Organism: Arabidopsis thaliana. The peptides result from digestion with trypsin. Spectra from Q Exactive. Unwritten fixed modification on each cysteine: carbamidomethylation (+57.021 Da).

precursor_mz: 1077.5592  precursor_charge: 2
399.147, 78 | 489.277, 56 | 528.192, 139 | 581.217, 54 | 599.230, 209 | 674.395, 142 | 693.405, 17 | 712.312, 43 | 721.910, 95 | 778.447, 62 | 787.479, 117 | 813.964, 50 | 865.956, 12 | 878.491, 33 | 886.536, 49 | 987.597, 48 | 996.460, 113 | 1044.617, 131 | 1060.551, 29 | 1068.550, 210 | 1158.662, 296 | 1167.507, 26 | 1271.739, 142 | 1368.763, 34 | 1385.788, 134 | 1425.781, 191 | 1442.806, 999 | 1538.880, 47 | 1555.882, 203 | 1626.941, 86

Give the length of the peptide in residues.
21 amino acid residues.

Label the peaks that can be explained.
489.28 is y_4 | 674.40 is y_6 | 787.48 is y_7 | 886.54 is y_8 | 987.60 is y_9 | 1044.62 is y_10 | 1158.66 is y_11 | 1271.74 is y_12 | 1385.79 is y_13 | 693.41 is y_13^2 | 1442.81 is y_14 | 721.91 is y_14^2 | 1555.88 is y_15 | 778.45 is y_15^2 | 1626.94 is y_16 | 813.96 is y_16^2 | 878.49 is y_17^2 | 399.15 is b_4 | 528.19 is b_5 | 599.23 is b_6 | 712.31 is b_7 | 996.46 is b_10 | 1167.51 is b_12 | 1368.76 is y_13-17 | 1425.78 is y_14-17 | 1538.88 is y_15-17 | 581.22 is b_6-18 | 1068.55 is p-18^2

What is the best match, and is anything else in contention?
(-17.03)-QSAEEAIGNLNGTVIGKNTVR
Probability correct: 99%